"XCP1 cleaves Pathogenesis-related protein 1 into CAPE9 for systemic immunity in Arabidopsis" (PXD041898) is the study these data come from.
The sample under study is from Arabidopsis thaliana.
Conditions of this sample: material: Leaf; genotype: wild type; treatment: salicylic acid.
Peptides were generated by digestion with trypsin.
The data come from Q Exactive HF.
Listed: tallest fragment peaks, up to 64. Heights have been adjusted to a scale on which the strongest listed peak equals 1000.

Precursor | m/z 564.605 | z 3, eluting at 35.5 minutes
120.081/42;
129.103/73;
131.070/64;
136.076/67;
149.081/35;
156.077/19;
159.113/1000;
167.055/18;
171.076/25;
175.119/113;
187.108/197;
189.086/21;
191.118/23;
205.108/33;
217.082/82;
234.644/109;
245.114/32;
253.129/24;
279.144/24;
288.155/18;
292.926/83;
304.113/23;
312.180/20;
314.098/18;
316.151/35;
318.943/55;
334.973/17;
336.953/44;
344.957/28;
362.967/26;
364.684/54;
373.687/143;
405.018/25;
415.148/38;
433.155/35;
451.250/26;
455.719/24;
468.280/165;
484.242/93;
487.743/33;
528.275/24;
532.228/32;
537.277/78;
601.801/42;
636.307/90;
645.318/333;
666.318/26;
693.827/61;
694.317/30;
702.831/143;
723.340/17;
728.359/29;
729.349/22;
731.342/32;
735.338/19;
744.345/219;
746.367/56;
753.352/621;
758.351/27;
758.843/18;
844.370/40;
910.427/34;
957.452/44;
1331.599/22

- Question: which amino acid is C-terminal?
  Arginine (R).

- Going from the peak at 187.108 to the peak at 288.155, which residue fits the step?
  The peaks are 101.047 apart, matching threonine (T) with residue mass 101.048.

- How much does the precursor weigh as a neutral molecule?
  Applying (m/z − 1.00728) × 3 yields 1690.793 Da.

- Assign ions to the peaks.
  175.12: y1
468.28: y3
234.64: y3²⁺
746.37: y5
373.69: y5²⁺
487.74: y7²⁺
537.28: y8²⁺
601.80: y9²⁺
645.32: y10²⁺
702.83: y11²⁺
753.35: y12²⁺
187.11: b2
288.16: b3
451.25: y3-NH3
728.36: y5-H2O
729.35: y5-NH3
364.68: y5-H2O²⁺
844.37: y6-NH3
957.45: y7-NH3
528.28: y8-H2O²⁺
636.31: y10-H2O²⁺
693.83: y11-H2O²⁺
694.32: y11-NH3²⁺
744.35: y12-H2O²⁺
159.11: a2
189.09: int TD-CO
217.08: int TD
304.11: int TDS
316.15: int VTD
433.16: int TDSE
136.08: Imm-Y

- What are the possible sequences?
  {"SVTDSEVLDYDHRR": 0.99}

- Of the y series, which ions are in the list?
  y1, y3, y5, y7, y8, y9, y10, y11 and y12.

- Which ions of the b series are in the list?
  b2 and b3.